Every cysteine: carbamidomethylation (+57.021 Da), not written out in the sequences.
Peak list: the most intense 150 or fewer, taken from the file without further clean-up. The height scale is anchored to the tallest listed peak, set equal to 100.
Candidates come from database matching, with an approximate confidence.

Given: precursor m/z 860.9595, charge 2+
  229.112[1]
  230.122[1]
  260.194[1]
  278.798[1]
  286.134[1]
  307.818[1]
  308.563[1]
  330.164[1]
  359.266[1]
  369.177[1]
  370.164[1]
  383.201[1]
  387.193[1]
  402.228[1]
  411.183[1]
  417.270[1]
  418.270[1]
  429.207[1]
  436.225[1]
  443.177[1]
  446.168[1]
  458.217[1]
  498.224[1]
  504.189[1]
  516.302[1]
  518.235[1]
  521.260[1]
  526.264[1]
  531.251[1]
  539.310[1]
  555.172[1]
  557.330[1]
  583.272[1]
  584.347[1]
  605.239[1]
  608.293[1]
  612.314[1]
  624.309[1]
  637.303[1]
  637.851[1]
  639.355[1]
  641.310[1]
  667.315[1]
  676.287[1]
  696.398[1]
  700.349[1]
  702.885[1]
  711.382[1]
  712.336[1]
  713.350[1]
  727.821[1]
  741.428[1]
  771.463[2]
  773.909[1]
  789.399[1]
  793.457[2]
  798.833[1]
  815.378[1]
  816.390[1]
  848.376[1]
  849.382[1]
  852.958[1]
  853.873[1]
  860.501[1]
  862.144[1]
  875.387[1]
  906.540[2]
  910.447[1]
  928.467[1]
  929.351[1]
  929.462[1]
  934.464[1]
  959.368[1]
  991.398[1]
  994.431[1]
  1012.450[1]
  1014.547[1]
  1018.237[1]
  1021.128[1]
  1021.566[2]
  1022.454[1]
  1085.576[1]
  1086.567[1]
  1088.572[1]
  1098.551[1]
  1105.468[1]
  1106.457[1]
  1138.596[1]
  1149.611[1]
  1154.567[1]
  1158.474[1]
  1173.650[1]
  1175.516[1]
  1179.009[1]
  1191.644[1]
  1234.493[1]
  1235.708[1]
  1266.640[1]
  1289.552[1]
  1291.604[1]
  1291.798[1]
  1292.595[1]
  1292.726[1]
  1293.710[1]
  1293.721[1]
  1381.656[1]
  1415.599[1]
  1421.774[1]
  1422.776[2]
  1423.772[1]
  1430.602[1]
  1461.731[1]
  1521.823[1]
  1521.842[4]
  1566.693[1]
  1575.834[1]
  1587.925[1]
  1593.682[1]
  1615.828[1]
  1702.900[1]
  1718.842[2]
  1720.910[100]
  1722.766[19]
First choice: AEVEGK(+86.04)DLPEHAVLK (confidence 0.35)
Observed mass: 1719.904 Da
Explained peaks: parent = 1720.91, y7 = 793.46, y8 = 906.54, y9 = 1021.57, b6 = 700.35, b7 = 815.38, y12^2 = 711.38, y3 = 359.27, y11 = 1292.73, b8 = 928.47, y2 = 260.19, y10 = 1235.71, y11-18^2 = 637.85, b8-18 = 910.45, y6 = 696.40, b4-18 = 411.18, y12-17^2 = 702.89, b11-18^2 = 637.30, b10 = 1154.57, b13 = 1461.73, y12 = 1421.77, b11 = 1291.60

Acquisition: The origin of the sample is Mus musculus. Sample details: material: kidney. Enzymatic digestion was performed using trypsin. Data were collected on timsTOF Pro. Charge deconvolution was applied to those fragments whose charge was readable.